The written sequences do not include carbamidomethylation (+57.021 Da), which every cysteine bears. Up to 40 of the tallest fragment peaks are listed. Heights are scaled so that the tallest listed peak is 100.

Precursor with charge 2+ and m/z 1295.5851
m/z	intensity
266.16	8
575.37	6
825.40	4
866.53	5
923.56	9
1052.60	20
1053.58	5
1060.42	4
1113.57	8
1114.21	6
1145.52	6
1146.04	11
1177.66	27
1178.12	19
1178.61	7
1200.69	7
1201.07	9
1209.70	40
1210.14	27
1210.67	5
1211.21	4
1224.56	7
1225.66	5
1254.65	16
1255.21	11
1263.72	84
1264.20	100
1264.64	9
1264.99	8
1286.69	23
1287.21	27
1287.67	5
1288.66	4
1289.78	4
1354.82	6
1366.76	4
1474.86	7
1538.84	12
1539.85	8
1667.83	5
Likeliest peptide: LTWASHEKM[Oxidation]HEGDEGPGHHHKPG [fairly confident, 90%]
Monoisotopic mass: 2589.1568 Da; Mass error: -0.4 ppm; Explained intensity: 28%; Cleavages seen: 8 of 22; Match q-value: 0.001; From protein: Protein S100-A9 (S100A9, P06702); Observed mass: 2589.156 Da
Marked peaks: y5 = 575.37, b7 = 825.40, y8 = 866.53, y9 = 923.56, y10 = 1052.60, y10 M+1 = 1053.58, y19^2 = 1060.42, b20^2 = 1145.52, b21^2 or a10 = 1209.70, y12 = 1224.56, y12 M+1 = 1225.66, precursor-18^2 = 1286.69, b11 = 1366.76, b13 = 1538.84, b13 M+1 = 1539.85, b14 = 1667.83

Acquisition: Material from Homo sapiens was analysed. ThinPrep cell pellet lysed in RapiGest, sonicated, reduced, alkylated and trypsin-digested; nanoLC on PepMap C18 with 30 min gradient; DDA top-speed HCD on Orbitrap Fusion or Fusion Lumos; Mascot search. Experimental condition: material: cervical cytology cells (ThinPrep liquid-based sample); method: Orbitrap Fusion, DDA. Proteins were subjected to digestion with trypsin. MS2 resolution: low (0.5 m/z tolerance).